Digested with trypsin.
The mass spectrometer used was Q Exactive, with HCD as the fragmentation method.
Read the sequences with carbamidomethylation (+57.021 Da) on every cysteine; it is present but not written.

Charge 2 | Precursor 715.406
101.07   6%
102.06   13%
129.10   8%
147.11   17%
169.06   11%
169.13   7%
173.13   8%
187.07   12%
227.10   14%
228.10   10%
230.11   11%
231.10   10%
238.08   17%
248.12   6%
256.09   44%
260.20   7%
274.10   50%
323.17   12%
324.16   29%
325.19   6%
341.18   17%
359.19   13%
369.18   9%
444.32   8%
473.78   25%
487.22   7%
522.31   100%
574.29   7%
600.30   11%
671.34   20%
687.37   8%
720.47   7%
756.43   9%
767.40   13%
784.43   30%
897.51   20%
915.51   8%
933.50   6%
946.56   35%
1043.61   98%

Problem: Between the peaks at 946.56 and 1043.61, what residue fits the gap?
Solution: The separation is 97.05, consistent with proline (P) at residue mass 97.05.

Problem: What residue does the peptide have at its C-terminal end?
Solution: K = lysine.

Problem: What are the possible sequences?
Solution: EGSLPPEYLALLK (99%)

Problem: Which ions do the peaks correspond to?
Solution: 147.11 is y1, 260.20 is y2, 444.32 is y4, 720.47 is y6, 946.56 is y8, 473.78 is y8^2+, 1043.61 is y9, 522.31 is y9^2+, 187.07 is b2, 274.10 is b3, 129.10 is y1-H2O, 169.06 is b2-H2O, 256.09 is b3-H2O, 369.18 is b4-H2O, 102.06 is a1, 227.10 is internal PE, 324.16 is internal PPE, 487.22 is internal PPEY, 574.29 is internal PEYLA, 600.30 is internal PPEYL, 671.34 is internal PPEYLA, 687.37 is internal PEYLAL

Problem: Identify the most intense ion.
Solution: m/z 522.31 is identified as y9^2+, representing the last 9 residues (PPEYLALLK), charge 2+.

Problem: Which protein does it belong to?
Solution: Calpastatin (CAST, A0A8V0YDK0, Gallus gallus), residues 233 to 245; number of other genes with the same peptide: 1.

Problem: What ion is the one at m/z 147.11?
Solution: The annotation at m/z 147.11 is y1, which stands for the last residue (K), charge 1+.

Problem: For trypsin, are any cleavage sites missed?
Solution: It has none.